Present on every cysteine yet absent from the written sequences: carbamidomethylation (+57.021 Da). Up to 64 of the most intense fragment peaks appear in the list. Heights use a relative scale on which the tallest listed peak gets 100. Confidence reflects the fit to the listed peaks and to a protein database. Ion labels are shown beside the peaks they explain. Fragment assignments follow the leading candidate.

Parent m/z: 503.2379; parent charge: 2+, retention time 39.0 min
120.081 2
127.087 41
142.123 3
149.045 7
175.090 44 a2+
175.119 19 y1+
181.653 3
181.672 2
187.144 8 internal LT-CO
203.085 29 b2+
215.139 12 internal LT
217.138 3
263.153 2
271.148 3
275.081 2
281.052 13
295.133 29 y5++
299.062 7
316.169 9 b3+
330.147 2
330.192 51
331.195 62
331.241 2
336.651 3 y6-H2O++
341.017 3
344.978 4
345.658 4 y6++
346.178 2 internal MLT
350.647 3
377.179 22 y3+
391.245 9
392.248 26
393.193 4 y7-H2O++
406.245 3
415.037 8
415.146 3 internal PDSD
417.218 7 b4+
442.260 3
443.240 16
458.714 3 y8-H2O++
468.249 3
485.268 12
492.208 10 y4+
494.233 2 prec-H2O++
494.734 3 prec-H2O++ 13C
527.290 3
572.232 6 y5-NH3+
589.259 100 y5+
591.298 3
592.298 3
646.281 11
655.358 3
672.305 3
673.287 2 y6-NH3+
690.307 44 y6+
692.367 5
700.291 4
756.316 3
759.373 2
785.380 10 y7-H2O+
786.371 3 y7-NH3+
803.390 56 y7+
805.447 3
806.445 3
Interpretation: AMLTPDSDR (0.99)
Modified residues: none | Mass error: +1.5 ppm | Cleavages seen: 6 of 8 | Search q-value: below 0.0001 | Taxon: Mycobacterium tuberculosis | Order not shown by the fragments: A1-M2, S7-D8

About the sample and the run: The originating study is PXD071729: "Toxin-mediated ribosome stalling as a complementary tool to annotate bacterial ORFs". Origin (species): Mycobacterium tuberculosis H37Rv. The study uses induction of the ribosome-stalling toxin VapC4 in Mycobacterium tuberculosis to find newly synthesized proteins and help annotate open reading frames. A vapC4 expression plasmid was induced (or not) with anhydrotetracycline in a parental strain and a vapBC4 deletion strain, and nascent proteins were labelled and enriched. The peptides result from digestion with trypsin. Data were collected on Orbitrap Eclipse.